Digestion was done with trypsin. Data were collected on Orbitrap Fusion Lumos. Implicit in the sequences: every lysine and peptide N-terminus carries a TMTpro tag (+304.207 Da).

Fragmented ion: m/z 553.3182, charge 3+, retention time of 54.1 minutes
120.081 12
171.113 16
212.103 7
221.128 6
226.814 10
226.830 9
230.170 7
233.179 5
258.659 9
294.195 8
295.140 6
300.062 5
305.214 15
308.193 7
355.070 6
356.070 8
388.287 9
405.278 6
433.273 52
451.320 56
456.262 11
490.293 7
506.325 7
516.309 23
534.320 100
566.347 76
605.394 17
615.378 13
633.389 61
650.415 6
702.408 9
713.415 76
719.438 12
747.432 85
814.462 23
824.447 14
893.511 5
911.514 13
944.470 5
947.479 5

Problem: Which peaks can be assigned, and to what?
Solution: y1 (451.32) | y2 (566.35) | y3 (713.42) | y4 (814.46) | y5 (911.51) | y5++ (456.26) | b1 (433.27) | b2 (534.32) | b3 (633.39) | b4 (747.43) | y5-H2O (893.51) | b2-H2O (516.31) | b3-H2O (615.38) | a1 (405.28) | a2 (506.33) | a3 (605.39) | a4 (719.44) | NP internal (212.10) | imm F (120.08) | intact tag (305.21)

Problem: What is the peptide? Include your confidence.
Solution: QTVNPTFDK [very high, 99%]